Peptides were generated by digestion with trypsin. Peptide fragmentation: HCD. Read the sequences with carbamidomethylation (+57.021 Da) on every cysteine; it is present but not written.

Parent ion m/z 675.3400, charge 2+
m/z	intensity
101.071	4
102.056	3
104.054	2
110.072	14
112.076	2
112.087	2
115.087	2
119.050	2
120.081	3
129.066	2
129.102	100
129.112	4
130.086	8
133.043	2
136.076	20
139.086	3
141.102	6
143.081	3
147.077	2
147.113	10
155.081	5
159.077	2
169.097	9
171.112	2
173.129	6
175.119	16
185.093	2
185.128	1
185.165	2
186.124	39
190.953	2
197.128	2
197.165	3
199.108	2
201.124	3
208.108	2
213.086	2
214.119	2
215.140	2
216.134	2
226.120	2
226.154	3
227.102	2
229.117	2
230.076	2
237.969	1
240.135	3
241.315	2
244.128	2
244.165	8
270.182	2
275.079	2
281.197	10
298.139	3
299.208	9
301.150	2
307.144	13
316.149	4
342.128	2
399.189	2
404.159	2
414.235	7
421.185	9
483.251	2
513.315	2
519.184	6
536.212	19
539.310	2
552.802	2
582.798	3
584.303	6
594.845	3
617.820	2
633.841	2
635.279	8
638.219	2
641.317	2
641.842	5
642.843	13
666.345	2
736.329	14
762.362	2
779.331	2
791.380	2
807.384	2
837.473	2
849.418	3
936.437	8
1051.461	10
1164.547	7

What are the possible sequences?
GKIN[Deamidated]SITVDNCK
Reliability: 99%
Alternative assignments: none found

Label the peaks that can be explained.
y1 at 147.11 | y2 at 307.14 | y3 at 421.19 | y4 at 536.21 | y5 at 635.28 | y6 at 736.33 | y7 at 849.42 | y8 at 936.44 | y9 at 1051.46 | y10 at 1164.55 | b2 at 186.12 | b3 at 299.21 | b4 at 414.24 | y1-H2O at 129.10 | y1-NH3 at 130.09 | y3-NH3 at 404.16 | y4-NH3 at 519.18 | b2-NH3 at 169.10 | b3-H2O at 281.20 | b5-H2O at 483.25 | parent-H2O²⁺ at 666.35 | internal IN[Deamidated]S-H2O at 298.14 | internal IN[Deamidated]S at 316.15 | imm. C(cam) at 133.04

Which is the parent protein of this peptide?
Adenylyl cyclase-associated protein 1 (CAP1, Q01518), residues 365 to 376.

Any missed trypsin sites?
Yes, 1: after K2.